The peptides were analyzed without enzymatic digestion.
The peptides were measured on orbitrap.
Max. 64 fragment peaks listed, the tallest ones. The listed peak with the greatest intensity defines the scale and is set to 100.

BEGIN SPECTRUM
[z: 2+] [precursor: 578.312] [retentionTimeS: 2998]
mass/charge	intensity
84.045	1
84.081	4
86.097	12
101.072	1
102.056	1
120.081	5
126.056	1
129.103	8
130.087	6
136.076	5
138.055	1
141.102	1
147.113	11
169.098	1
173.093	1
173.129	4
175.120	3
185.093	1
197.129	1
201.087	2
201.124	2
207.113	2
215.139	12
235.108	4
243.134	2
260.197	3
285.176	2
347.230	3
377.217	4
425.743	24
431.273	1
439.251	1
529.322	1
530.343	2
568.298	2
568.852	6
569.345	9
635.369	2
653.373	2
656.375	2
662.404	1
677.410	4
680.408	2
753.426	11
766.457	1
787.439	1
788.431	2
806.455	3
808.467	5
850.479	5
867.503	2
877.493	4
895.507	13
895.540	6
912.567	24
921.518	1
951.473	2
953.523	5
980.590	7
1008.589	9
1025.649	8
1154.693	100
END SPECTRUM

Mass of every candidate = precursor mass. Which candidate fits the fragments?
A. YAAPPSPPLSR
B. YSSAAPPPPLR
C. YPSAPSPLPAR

A

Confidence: near certain, 99%
Assignments: {"imm. L/I": 86.097, "imm. Y": 136.076, "y1": 175.120, "a2": 207.113, "b2": 235.108, "y5++": 285.176, "y7++": 377.217, "y8++": 425.743, "y5": 569.345, "y6": 656.375, "y7": 753.426, "y8": 850.479, "y9": 921.518}
Likely also present: EIPRAIQSLK (2+), giving y1 147.113, b2 243.134, y2 260.197, y3 347.230, b6 680.408, b7 808.467, b8 895.507, y8 912.567, b9 1008.589, y9 1025.649